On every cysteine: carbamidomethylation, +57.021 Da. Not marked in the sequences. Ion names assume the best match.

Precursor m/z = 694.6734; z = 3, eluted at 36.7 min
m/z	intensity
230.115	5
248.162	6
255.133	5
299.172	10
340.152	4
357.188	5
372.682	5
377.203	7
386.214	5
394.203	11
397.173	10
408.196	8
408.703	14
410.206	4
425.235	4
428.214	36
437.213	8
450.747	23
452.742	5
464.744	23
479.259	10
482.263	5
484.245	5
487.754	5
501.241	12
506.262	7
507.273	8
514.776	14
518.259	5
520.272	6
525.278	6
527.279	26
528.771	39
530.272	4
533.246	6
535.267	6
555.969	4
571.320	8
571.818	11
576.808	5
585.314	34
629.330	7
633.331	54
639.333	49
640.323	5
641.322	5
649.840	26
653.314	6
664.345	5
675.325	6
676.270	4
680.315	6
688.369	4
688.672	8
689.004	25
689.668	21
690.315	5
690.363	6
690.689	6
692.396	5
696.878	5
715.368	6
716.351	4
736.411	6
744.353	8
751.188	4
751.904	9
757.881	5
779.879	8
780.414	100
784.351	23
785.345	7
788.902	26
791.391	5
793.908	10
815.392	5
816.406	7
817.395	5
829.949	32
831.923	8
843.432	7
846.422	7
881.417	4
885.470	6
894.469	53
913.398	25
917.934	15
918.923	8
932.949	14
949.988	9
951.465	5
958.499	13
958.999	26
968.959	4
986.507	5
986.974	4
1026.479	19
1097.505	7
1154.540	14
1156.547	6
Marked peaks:
528.771  b10^2
585.314  b11^2
649.840  b12^2
689.004  parent-NH3^3
913.398  y7
784.351  y6
464.744  b8^2
1026.479  y8
917.934  b16^2
1154.540  y10
501.241  b4
408.196  b7^2
688.672  parent-H2O^3
744.353  b6
779.879  b14^2
629.330  b5
1097.505  y9
377.203  y3
506.262  y4-H2O
653.314  y5
715.368  b13^2
248.162  y2
791.391  y14^2
815.392  b7
641.322  b12-NH3^2
372.682  b6^2
386.214  b3
576.808  b11-NH3^2
484.245  b9-H2O^2
Likeliest peptide: RTQDKDALGALEMEFETK
Confidence: very high
Formula: C88H144N24O32S | Calculated mass: 2081.0099 Da | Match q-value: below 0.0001 | From protein: DNA-directed RNA polymerase subunit beta (rpoB, A0A444W1D3) | Residues: 909-926 | Measured neutral mass: 2080.998 Da | Stretches of unproven order: R1-Q3, T17-K18

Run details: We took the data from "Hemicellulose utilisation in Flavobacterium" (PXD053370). The sample is from Flavobacterium sp. F52. The sample: material: whole cells; medium: minimal A medium with glucose. Proteins were cut into peptides with trypsin. Instrument for these spectra: Orbitrap Fusion.